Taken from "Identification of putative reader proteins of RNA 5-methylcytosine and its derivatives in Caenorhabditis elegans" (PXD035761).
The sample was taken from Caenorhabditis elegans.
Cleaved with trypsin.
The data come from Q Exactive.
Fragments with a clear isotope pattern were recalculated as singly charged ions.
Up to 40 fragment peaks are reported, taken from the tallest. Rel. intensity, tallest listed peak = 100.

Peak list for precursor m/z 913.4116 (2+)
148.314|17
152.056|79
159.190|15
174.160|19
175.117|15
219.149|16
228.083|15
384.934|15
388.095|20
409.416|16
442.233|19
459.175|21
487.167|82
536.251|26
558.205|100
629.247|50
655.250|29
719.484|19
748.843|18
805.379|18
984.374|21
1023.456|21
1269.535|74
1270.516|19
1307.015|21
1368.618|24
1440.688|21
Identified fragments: 175.117 y1 +R, 536.251 y4 +ETM, 1023.456 y8, 1269.535 y10 +DM, 1368.618 y11 +V
Best match: IGASEVDMDC[Carbamidomethyl]VIETMR [0.90]
Precursor mass error: +1.7 ppm | Cleavages seen: 5 of 15 | Precursor neutral mass: 1824.809 Da | Residues whose order the peaks leave open: I1-E5, D7-M8, D9-I12, E13-M15